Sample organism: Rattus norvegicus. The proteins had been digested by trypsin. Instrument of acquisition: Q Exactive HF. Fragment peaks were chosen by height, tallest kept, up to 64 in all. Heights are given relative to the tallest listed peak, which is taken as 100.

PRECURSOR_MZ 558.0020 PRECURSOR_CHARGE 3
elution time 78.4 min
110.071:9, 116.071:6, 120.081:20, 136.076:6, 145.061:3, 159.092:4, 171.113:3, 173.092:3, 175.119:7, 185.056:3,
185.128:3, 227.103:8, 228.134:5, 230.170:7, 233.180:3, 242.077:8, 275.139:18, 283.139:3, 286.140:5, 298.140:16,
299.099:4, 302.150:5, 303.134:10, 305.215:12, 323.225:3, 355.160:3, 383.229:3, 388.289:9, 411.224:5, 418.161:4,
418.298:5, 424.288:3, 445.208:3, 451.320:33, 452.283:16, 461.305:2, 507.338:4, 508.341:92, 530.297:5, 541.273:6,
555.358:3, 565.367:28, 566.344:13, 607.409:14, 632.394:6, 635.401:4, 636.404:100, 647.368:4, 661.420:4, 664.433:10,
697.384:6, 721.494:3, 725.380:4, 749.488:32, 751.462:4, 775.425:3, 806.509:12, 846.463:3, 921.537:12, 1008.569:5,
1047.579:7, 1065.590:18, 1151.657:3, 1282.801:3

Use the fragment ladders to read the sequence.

In neutral form, the 3+ precursor at m/z 558.0020 has a mass of 1670.984 Da.

y series, reading in from the C-terminus, initial value water plus a proton (19.018):
y1 451.320: +432.302 = K(+304.21)
y2 508.341: +57.021 = G
y3 607.409: +99.068 = V
y4 664.433: +57.024 = G
y5 751.462: +87.029 = S
Last y ion to whole peptide (MH+): 920.53 = a gap, left open

b ions read from the N-terminal end; the starting point is a proton (1.007):
b1 452.283: +451.276 = F with the terminal +304.21
b2 565.367: +113.084 = L/I
b3 636.404: +71.037 = A
b4 749.488: +113.084 = L/I
b5 806.509: +57.021 = G
b6 921.537: +115.028 = D
b7 1008.569: +87.032 = S
b8 1065.590: +57.021 = G
MH+ minus water minus the last b ion: 588.39 = perhaps K(+304.21) + R (order unknown)

The spectrum matches (+304.21)-FLALGDSGVGK(+304.21), whose calculated mass is 1670.985 Da. Note that the steps do not separate L from I.

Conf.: 99%
What each peak is: {"imm F": 120.081, "int SG": 145.061, "int LG": 171.113, "int LA": 185.128, "int LGD": 286.140, "whole tag": 305.215, "a_1": 424.288, "y_1": 451.320, "b_1": 452.283, "y_2": 508.341, "b_2": 565.367, "y_3": 607.409, "b_3": 636.404, "y_4": 664.433, "a_4": 721.494, "b_4": 749.488, "y_5": 751.462, "b_5": 806.509, "b_6": 921.537, "b_7": 1008.569, "b_8-H2O": 1047.579, "b_8": 1065.590}